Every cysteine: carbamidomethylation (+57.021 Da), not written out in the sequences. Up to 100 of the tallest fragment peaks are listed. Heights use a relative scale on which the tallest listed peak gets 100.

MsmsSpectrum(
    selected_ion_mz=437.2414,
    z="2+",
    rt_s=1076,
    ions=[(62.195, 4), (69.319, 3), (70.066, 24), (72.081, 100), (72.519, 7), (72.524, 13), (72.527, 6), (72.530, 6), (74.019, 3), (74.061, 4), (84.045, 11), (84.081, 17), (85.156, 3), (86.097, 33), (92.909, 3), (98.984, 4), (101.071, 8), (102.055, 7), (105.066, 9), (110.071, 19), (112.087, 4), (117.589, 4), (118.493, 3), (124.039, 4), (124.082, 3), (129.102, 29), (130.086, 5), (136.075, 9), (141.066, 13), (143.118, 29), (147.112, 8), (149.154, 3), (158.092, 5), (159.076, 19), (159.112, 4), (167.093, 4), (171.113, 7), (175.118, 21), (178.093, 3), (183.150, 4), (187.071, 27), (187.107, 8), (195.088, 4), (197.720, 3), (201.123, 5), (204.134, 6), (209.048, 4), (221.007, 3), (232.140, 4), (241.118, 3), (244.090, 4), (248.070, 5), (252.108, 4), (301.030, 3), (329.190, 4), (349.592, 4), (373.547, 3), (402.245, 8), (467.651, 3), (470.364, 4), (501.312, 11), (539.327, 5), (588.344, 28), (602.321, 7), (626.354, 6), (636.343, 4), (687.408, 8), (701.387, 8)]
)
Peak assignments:
175.118 y1 +R
402.245 y3 +QV
501.312 y4 +V
588.344 y5 +S
687.408 y6 +V
187.071 b2 +GE
158.092 y1-17
159.076 a2
72.081 V immonium
84.045 E-18 immonium
101.071 Q immonium
102.055 E immonium
112.087 R-17 immonium
Candidate: GEVSVQVR (99%)
Error: -3.8 ppm; Matched intensity: 40%; Bond coverage: 5 of 7; Protein match: NADH-quinone oxidoreductase, subunits C and D (nuoCD, A0A0K2G8R0); Residues: 26-33

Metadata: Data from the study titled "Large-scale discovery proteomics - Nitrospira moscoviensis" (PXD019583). Species of origin: Nitrospira moscoviensis. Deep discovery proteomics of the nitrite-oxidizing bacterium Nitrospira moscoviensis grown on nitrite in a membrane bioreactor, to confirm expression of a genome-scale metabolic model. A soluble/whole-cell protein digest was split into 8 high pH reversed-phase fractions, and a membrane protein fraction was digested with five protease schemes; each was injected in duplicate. Protein digestion was performed with trypsin. Note that the instrument was Q Exactive.